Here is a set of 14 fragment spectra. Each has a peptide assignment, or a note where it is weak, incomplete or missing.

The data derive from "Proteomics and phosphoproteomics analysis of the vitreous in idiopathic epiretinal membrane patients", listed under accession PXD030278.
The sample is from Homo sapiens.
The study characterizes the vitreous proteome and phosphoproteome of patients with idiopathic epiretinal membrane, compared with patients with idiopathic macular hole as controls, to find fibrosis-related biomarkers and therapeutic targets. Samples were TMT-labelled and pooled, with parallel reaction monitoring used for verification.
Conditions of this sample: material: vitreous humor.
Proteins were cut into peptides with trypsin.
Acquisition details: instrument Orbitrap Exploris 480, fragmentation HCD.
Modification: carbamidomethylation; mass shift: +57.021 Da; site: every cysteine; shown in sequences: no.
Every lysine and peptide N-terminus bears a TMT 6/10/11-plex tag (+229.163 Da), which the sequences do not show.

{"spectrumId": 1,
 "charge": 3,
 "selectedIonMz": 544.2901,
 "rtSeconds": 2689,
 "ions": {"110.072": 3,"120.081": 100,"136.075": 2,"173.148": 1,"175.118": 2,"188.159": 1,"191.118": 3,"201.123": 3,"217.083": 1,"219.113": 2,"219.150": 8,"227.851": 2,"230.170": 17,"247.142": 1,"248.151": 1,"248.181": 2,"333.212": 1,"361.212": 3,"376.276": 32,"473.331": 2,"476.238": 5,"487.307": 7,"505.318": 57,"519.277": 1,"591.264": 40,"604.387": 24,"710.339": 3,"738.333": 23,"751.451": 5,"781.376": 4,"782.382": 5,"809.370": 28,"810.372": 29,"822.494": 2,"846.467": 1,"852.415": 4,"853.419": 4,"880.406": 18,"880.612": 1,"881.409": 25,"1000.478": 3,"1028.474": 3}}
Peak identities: 376.276 [y(1) +K] | 505.318 [y(2) +E] | 604.387 [y(3) +V] | 751.451 [y(4) +F] | 822.494 [y(5) +A] | 361.212 [b(1) +M] | 476.238 [b(2) +D] | 591.264 [b(3) +D] | 738.333 [b(4) +F] | 809.370 [b(5) +A] | 880.406 [b(6) +A] | 487.307 [y(2)-H2O] | 333.212 [a(1)] | 710.339 [a(4)] | 781.376 [a(5)] | 852.415 [a(6)] | 191.118 [internal FA-CO] | 219.113 [internal FA] | 219.150 [internal FV-CO] | 247.142 [internal FV] | 120.081 [immonium F] | 230.170 [cleaved tag] | 810.372 [b(5) iso1] | 853.419 [a(6) iso1]
Peptide: MDDFAAFVEK, high

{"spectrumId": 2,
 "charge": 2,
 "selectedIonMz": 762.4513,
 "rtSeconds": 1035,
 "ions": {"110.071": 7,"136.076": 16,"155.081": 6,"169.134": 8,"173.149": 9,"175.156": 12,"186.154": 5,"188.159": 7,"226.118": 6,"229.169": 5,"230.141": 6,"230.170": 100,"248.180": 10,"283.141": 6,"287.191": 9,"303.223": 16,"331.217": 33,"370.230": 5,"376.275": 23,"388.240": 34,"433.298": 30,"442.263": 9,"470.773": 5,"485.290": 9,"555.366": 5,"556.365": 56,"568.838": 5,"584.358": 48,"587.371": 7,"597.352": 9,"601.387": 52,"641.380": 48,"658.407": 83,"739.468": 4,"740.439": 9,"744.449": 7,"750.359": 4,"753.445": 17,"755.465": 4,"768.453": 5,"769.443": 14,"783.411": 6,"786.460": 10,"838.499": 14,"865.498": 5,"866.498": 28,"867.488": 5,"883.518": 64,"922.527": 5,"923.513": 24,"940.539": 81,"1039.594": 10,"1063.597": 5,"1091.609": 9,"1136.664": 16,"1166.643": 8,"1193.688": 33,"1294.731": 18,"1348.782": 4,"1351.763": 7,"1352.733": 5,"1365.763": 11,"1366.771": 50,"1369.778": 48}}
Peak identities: 376.275 [y(1) +K] | 433.298 [y(2) +G] | 601.387 [y(4) +PA] | 658.407 [y(5) +G] | 786.460 [y(6) +Q] | 883.518 [y(7) +P] | 442.263 [y(7)^2] | 940.539 [y(8) +G] | 470.773 [y(8)^2] | 1039.594 [y(9) +V] | 1136.664 [y(10) +P] | 568.838 [y(10)^2] | 1193.688 [y(11) +G] | 597.352 [y(11)^2] | 331.217 [b(1) +T] | 388.240 [b(2) +G] | 485.290 [b(3) +P] | 584.358 [b(4) +V] | 641.380 [b(5) +G] | 866.498 [b(7) +PQ] | 923.513 [b(8) +G] | 1091.609 [b(10) +PA] | 769.443 [y(6)-NH3] | 370.230 [b(2)-H2O] | 303.223 [a(1)] | 556.365 [a(4)] | 838.499 [a(7)] | 753.445 [parent-H2O^2] | 155.081 [internal GP] | 226.118 [internal PQ] | 283.141 [internal GPQ] | 230.170 [cleaved tag]
Peptide: TGPVGPQGPAGK, high

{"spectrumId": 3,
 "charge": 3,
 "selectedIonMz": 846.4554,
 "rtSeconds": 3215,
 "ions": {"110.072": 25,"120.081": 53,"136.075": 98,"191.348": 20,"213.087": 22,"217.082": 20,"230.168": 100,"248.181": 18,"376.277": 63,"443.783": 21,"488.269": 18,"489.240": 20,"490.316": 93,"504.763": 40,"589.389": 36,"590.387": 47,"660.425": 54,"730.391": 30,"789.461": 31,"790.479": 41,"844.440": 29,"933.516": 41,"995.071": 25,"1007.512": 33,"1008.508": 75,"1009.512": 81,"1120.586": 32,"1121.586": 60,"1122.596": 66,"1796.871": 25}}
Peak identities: 376.277 [y(1) +K] | 490.316 [y(2) +N] | 589.389 [y(3) +V] | 660.425 [y(4) +A] | 789.461 [y(5) +E] | 488.269 [b(2) +E[-18.0106]F] | 730.391 [b(4) +LE] | 844.440 [b(5) +N] | 1007.512 [b(6) +Y] | 1120.586 [b(7) +L] | 217.082 [internal TD] | 120.081 [immonium F] | 136.075 [immonium Y] | 230.168 [cleaved tag]
Peptide: E[-18.0106]FLENYLLTDEGLEAVNK, fairly high

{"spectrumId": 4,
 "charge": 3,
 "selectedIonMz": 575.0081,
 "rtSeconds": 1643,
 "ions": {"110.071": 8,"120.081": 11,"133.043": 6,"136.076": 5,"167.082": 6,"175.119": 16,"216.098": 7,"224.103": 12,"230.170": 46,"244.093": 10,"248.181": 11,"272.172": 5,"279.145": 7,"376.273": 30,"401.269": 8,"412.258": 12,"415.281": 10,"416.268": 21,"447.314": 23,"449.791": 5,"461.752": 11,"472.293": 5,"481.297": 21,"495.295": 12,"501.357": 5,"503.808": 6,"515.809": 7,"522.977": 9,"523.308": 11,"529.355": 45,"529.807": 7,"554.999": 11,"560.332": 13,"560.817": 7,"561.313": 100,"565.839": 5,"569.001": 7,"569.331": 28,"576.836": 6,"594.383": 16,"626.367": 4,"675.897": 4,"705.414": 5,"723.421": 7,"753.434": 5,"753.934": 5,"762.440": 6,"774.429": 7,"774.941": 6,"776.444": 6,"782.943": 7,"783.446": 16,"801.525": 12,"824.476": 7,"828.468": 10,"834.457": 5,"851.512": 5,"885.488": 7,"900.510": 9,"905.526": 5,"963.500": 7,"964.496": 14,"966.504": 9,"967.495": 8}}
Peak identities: 175.119 [y(1) +R] | 272.172 [y(2) +P] | 472.293 [y(4) +VT] | 461.752 [y(8)^2] | 801.525 [b(3) +VKD] | 401.269 [b(3)^2] | 576.836 [b(6)^2 +ISE[+21.9819]] | 626.367 [b(7)^2 +V] | 675.897 [b(8)^2 +V] | 774.941 [b(10)^2 +TP] | 569.001 [parent-H2O^3] | 569.331 [parent-NH3^3] | 230.170 [cleaved tag]
Peptide: VKDISEVVTPR with a sodium ion in place of a proton (+21.982 Da) (unlocalised), very low

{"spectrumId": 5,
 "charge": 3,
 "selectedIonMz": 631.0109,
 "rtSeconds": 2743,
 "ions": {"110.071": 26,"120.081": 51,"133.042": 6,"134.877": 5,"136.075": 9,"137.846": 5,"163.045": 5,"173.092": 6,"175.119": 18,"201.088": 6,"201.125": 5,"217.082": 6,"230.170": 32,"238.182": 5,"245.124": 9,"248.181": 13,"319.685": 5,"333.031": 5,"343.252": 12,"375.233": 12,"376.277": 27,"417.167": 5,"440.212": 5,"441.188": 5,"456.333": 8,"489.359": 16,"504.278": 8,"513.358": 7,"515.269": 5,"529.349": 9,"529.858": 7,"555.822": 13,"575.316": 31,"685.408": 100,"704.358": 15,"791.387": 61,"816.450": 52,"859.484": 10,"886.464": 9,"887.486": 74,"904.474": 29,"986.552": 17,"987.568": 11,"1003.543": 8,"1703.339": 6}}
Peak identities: 175.119 [y(1) +R] | 375.233 [y(3) +LS] | 504.278 [y(4) +E] | 575.316 [y(5) +A] | 704.358 [y(6) +E] | 791.387 [y(7) +S] | 904.474 [y(8) +L] | 1003.543 [y(9) +V] | 343.252 [b(1) +I] | 513.358 [b(3) +IG] | 685.408 [b(5) +GD] | 816.450 [b(6) +M] | 887.486 [b(7) +A] | 986.552 [b(8) +V] | 245.124 [y(2)-NH3] | 886.464 [y(8)-H2O] | 173.092 [internal EA-CO] | 201.088 [internal EA] | 201.125 [internal LS] | 217.082 [internal SE] | 230.170 [cleaved tag]
Peptide: IIGGDMAVLSEAELSR with an M+1 precursor, high

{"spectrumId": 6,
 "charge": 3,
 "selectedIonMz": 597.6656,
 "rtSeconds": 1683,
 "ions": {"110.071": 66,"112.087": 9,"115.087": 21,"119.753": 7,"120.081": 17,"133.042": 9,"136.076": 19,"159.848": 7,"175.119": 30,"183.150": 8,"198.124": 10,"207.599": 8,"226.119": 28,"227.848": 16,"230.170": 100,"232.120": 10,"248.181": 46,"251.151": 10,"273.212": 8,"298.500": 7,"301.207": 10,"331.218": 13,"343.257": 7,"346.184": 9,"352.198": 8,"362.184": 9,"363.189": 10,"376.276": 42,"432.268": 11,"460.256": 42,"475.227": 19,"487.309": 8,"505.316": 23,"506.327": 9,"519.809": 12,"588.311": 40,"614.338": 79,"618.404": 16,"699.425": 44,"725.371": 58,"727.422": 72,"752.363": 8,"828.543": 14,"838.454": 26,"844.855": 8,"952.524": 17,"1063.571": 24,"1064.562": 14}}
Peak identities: 175.119 [y(1) +R] | 346.184 [y(3) +GN] | 475.227 [y(4) +E] | 588.311 [y(5) +L] | 725.371 [y(6) +H] | 363.189 [y(6)^2] | 838.454 [y(7) +I] | 1063.571 [y(9) +PQ] | 331.218 [b(1) +T] | 460.256 [b(2) +E] | 614.338 [b(4) +PG] | 727.422 [b(5) +L] | 952.524 [b(7) +PQ] | 432.268 [a(2)] | 699.425 [a(5)] | 198.124 [internal PQ-CO] | 226.119 [internal PQ] | 251.151 [internal IH] | 110.071 [immonium H] | 112.087 [immonium R-NH3] | 230.170 [cleaved tag]
Peptide: TEPGLPQIHLEGNR with an M+1 precursor, high

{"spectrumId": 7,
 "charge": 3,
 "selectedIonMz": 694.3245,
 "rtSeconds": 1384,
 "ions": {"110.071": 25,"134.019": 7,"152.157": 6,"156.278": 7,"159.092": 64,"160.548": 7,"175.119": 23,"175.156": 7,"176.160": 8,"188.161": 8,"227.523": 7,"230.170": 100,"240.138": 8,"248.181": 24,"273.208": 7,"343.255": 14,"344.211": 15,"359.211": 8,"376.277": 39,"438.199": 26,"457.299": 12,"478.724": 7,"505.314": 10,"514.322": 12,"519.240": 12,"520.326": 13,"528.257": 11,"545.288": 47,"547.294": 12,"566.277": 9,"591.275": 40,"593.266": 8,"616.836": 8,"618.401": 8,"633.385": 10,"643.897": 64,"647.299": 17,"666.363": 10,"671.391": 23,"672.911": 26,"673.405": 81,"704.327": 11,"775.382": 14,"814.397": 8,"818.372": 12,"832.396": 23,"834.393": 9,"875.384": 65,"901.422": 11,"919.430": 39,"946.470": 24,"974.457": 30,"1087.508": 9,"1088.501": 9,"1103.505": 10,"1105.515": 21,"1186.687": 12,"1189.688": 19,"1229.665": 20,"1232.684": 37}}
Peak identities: 175.119 [y(1) +R] | 545.288 [y(4) +PIC] | 775.382 [y(6) +TE] | 832.396 [y(7) +G] | 919.430 [y(8) +S] | 1105.515 [y(9) +W] | 359.211 [b(1) +E] | 519.240 [b(2) +C] | 647.299 [b(3) +Q] | 704.327 [b(4) +G] | 818.372 [b(5) +N] | 875.384 [b(6) +G] | 974.457 [b(7) +V] | 528.257 [y(4)-NH3] | 814.397 [y(7)-H2O] | 901.422 [y(8)-H2O] | 1087.508 [y(9)-H2O] | 1088.501 [y(9)-NH3] | 159.092 [immonium W] | 230.170 [cleaved tag]
Peptide: ECQGNGVWSGTEPICR with an M+2 precursor, high

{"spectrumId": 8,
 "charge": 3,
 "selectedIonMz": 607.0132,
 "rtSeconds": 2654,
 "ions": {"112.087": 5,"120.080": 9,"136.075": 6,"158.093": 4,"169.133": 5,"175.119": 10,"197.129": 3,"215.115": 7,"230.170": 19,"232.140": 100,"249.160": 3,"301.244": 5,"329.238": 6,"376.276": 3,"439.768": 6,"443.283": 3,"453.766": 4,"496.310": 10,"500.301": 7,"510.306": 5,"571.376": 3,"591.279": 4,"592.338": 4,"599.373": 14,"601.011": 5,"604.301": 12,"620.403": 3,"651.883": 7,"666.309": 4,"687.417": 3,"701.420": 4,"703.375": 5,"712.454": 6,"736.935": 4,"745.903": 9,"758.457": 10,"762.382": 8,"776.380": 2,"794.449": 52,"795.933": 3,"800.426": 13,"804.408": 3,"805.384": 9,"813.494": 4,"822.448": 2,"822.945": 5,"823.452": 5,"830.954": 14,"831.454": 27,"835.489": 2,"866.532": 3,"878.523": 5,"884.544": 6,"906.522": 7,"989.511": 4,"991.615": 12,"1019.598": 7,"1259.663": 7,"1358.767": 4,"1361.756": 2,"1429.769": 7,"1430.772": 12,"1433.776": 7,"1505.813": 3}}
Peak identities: no assignments
Peptide: unidentified

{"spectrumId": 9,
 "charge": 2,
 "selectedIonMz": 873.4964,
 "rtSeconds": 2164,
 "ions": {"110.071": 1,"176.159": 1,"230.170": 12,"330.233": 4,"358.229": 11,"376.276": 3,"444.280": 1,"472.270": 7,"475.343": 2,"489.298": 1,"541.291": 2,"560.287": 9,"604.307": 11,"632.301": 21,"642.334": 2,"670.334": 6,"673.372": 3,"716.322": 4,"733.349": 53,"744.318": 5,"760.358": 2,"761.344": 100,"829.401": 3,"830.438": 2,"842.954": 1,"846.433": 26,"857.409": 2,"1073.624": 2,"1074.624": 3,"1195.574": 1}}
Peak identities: 376.276 [y(1) +K] | 475.343 [y(2) +V] | 1073.624 [y(7)] | 560.287 [b(3) +TND] | 673.372 [b(4) +I] | 230.170 [cleaved tag]
Peptide: TNDIPICEVVK, medium

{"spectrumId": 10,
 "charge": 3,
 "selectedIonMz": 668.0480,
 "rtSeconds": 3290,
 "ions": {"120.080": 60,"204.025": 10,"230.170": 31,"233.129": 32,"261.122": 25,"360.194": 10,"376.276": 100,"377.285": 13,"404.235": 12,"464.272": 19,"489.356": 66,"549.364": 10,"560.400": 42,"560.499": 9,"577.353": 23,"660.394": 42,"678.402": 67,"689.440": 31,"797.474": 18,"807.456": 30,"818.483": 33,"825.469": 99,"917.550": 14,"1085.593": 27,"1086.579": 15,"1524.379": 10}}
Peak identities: 376.276 [y(1) +K] | 489.356 [y(2) +I] | 560.400 [y(3) +A] | 689.440 [y(4) +E] | 818.483 [y(5) +E] | 917.550 [y(6) +V] | 464.272 [b(2) +SF] | 577.353 [b(3) +L] | 678.402 [b(4) +T] | 825.469 [b(5) +F] | 1085.593 [b(7) +PY] | 660.394 [b(4)-H2O] | 807.456 [b(5)-H2O] | 549.364 [a(3)] | 797.474 [a(5)] | 233.129 [internal PY-CO] | 261.122 [internal PY] | 360.194 [internal PYV] | 120.080 [immonium F] | 230.170 [cleaved tag]
Peptide: SFLTFPYVEEAIK, high

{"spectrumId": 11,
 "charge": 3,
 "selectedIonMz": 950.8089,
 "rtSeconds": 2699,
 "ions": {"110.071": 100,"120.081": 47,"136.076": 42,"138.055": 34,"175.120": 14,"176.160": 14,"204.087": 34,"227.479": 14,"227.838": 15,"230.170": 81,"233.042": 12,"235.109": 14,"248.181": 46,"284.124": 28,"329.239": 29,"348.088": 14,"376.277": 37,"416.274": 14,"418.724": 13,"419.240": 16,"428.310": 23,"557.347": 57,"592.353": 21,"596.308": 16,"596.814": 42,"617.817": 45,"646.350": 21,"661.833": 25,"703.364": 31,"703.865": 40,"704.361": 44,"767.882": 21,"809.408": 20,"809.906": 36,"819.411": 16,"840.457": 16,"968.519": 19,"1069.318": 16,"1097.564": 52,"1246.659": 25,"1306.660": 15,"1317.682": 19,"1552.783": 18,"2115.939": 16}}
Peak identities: 175.120 [y(1) +R] | 419.240 [y(3) +PF] | 329.239 [b(1) +V] | 428.310 [b(2) +V] | 557.347 [b(3) +E] | 840.457 [b(6) +PGE] | 968.519 [b(7) +Q] | 1097.564 [b(8) +E] | 617.817 [b(9)^2 +H] | 1246.659 [y(10)-CH4SO] | 284.124 [internal EPG] | 110.071 [immonium H] | 120.081 [immonium F] | 230.170 [cleaved tag]
Peptide: VVEPGEQEHSFAFNIM[+15.9949]EIQPFR with an M+1 precursor, fairly high

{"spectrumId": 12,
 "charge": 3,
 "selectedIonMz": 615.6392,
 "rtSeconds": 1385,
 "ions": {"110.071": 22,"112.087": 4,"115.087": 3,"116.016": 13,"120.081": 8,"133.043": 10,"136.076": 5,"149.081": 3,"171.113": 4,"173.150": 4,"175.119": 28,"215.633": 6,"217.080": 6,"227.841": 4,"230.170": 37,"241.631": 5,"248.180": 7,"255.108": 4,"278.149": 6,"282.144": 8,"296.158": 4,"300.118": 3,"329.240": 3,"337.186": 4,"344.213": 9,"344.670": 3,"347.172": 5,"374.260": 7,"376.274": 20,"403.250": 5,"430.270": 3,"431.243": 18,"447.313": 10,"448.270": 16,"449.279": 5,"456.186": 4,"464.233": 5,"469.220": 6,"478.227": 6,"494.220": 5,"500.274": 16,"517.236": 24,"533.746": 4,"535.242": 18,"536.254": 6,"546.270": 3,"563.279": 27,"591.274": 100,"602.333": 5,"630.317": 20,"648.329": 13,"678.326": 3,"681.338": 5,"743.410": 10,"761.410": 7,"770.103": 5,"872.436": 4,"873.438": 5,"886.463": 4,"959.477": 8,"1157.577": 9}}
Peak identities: 175.119 [y(1) +R] | 478.227 [y(4) +TSD] | 535.242 [y(5) +G] | 648.329 [y(6) +L] | 761.410 [y(7) +L] | 872.436 [y(8) +E[-18.0106]] | 959.477 [y(9) +S] | 1157.577 [y(11) +PT] | 344.213 [b(1) +N] | 431.243 [b(2) +S] | 591.274 [b(3) +C] | 517.236 [y(5)-H2O] | 630.317 [y(6)-H2O] | 743.410 [y(7)-H2O] | 403.250 [a(2)] | 563.279 [a(3)] | 171.113 [internal LG] | 278.149 [internal PPT-H2O] | 296.158 [internal PPT] | 300.118 [internal TSE[-18.0106]] | 456.186 [internal CPPT] | 494.220 [internal PPTSE[-18.0106]] | 112.087 [immonium R-NH3] | 133.043 [immonium C(cam)] | 230.170 [cleaved tag]
Peptide: NSCPPTSE[-18.0106]LLGTSDR, low; or NSCPPTS[-18.0106]ELLGTSDR, very low

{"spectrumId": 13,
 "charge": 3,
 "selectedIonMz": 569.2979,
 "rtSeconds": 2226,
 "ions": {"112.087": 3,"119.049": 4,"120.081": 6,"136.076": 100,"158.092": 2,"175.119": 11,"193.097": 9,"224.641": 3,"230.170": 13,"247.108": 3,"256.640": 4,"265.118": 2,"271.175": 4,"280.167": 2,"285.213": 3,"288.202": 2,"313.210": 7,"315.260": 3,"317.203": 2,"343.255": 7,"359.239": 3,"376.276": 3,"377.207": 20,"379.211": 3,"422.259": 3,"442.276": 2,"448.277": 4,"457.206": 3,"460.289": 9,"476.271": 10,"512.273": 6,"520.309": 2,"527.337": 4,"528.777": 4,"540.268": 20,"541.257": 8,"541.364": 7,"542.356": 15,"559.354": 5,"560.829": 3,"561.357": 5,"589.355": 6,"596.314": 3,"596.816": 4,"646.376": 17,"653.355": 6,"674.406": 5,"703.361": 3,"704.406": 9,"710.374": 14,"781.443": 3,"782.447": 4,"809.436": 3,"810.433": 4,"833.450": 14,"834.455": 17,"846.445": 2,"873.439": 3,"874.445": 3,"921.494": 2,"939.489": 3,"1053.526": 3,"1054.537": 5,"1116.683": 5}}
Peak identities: no assignments
Peptide: no confident match

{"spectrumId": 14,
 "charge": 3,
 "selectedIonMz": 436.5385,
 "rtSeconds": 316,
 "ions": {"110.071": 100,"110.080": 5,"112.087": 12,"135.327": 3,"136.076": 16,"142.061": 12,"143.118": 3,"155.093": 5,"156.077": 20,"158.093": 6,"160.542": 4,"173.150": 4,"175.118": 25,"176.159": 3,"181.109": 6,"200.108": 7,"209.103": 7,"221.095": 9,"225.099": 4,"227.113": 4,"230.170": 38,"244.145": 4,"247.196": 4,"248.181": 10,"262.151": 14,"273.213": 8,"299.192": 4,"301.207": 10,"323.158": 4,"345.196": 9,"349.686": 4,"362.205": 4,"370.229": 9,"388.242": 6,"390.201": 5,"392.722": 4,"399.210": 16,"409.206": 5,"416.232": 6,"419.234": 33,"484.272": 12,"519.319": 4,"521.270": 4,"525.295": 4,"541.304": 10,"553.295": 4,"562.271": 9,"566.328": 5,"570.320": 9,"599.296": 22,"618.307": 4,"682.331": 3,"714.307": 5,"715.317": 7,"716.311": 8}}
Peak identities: 175.118 [y(1) +R] | 262.151 [y(2) +S] | 399.210 [y(3) +H] | 200.108 [y(3)^2] | 562.271 [y(4) +Y] | 301.207 [b(1) +A] | 370.229 [b(2) +S[-18.0106]] | 484.272 [b(3) +N] | 599.296 [b(4) +D] | 158.093 [y(1)-NH3] | 682.331 [b(5)-CH4SO] | 273.213 [a(1)] | 225.099 [internal HS] | 110.071 [immonium H] | 112.087 [immonium R-NH3] | 136.076 [immonium Y] | 230.170 [cleaved tag]
Peptide: AS[-18.0106]NDM[+15.9949]YHSR, low; or ASND[-18.0106]M[+15.9949]YHSR, very low